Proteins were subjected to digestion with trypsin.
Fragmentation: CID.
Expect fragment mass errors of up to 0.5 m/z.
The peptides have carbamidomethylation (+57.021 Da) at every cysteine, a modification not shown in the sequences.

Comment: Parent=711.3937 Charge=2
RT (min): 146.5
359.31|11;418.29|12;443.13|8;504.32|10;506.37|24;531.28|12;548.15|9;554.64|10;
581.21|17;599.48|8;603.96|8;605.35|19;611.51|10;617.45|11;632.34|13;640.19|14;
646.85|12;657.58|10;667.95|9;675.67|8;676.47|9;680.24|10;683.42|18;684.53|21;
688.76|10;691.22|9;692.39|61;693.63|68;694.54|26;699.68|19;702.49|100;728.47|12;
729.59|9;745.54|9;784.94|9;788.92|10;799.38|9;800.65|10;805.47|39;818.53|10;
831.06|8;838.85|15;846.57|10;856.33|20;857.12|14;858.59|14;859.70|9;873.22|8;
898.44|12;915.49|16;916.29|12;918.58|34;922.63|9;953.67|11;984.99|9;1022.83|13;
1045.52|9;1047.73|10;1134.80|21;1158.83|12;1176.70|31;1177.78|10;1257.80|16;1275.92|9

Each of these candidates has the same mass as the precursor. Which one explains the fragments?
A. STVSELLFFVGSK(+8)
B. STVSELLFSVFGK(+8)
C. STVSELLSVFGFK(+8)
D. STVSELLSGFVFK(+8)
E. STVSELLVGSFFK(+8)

The peptide is STVSELLSVFGFK(+8) (C). Matched fragment ions of the b and y series: 8 for A, 9 for B, 12 for C, 10 for D and 8 for E.

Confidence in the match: 0.99
Labelled peaks: 359.31 [y3] | 506.37 [y4] | 605.35 [y5] | 692.39 [y6] | 805.47 [y7] | 918.58 [y8] | 1047.73 [y9] | 667.95 [y12++] | 504.32 [b5] | 799.38 [b8-H2O] | 898.44 [b9-H2O] | 1045.52 [b10-H2O] | 617.45 [y11++ or b6] | 702.49 [precursor-H2O++]